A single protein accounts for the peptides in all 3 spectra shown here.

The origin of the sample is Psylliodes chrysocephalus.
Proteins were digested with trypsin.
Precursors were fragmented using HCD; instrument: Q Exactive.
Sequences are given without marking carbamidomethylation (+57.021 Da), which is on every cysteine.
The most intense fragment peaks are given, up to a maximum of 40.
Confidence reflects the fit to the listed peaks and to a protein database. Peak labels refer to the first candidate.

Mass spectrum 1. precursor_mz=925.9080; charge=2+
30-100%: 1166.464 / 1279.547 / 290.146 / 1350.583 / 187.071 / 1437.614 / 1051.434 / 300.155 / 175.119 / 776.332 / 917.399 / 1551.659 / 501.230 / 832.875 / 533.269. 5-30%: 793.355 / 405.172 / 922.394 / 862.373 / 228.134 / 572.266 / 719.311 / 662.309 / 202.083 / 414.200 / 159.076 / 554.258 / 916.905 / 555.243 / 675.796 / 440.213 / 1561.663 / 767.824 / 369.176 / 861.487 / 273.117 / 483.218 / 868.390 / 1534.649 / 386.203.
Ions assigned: 175.119 [y1 +R] | 290.146 [y2 +D] | 405.172 [y3 +D] | 533.269 [y4 +K] | 662.309 [y5 +E] | 793.355 [y6 +M] | 922.394 [y7 +E] | 1051.434 [y8 +E] | 1166.464 [y9 +D] | 1279.547 [y10 +L] | 1350.583 [y11 +A] | 675.796 [y11^2] | 1437.614 [y12 +S] | 719.311 [y12^2] | 1551.659 [y13 +N] | 776.332 [y13^2] | 832.875 [y14^2 +L] | 868.390 [y15^2 +A] | 187.071 [b2 +DA] | 300.155 [b3 +L] | 414.200 [b4 +N] | 501.230 [b5 +S] | 572.266 [b6 +A] | 1561.663 [b14] | 273.117 [y2-NH3] | 767.824 [y13-NH3^2] | 483.218 [b5-H2O] | 554.258 [b6-H2O] | 555.243 [b6-NH3] | 159.076 [a2] | 386.203 [a4] | 916.905 [precursor-H2O^2] | 917.399 [precursor-NH3^2] | 202.083 [NS internal] | 228.134 [LN internal]
Candidates, best first:
#1 DALNSALDEEMEKDDR	near certain, 99%

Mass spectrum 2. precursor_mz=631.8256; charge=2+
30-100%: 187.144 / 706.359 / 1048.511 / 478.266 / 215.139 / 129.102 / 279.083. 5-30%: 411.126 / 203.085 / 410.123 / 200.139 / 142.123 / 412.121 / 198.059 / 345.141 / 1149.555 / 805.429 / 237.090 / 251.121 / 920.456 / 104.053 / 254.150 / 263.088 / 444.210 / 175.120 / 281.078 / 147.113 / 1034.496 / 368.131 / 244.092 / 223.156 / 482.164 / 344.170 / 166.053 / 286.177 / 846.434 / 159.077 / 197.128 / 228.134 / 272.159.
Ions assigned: 147.113 [y1 +K] | 478.266 [y4 +PYA] | 706.359 [y6 +PM] | 805.429 [y7 +V] | 920.456 [y8 +D] | 1048.511 [y10 +GA] | 1149.555 [y11 +T] | 215.139 [b2 +IT] | 272.159 [b3 +G] | 129.102 [y1-H2O] | 200.139 [y2-H2O] | 197.128 [b2-H2O] | 254.150 [b3-H2O] | 187.144 [a2] | 159.077 [TG internal] | 244.092 [GAD internal] | 345.141 [TGAD internal] | 104.053 [imm(M)]
Candidates, best first:
#1 ITGADVPMPYAK	near certain, 99%

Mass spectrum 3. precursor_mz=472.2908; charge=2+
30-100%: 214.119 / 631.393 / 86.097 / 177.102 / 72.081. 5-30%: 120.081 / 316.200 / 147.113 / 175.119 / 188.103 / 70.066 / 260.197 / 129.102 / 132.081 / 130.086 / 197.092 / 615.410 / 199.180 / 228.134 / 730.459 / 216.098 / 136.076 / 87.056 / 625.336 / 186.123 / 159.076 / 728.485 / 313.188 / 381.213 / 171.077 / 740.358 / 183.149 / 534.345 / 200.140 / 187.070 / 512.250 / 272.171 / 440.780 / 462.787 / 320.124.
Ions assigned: 175.119 [y1 +R] | 534.345 [y4 +IVF] | 631.393 [y5 +P] | 316.200 [y5^2] | 730.459 [y6 +V] | 214.119 [b2 +VN] | 313.188 [b3 +V] | 197.092 [b2-NH3] | 186.123 [a2] | 70.066 [imm(P)] | 72.081 [imm(V)] | 86.097 [imm(L/I)] | 87.056 [imm(N)] | 120.081 [imm(F)]
Candidates, best first:
#1 VNVPIVFR	very likely, 95%

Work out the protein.
Pyruvate dehydrogenase E1 component subunit beta (PSYICH_LOCUS291, A0A9P0CI83).

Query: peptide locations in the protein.
DALNSALDEEMEKDDR (37-52), VNVPIVFR (138-145), ITGADVPMPYAK (325-336).

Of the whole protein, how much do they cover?
Together they cover 36 out of 360 residues (10%).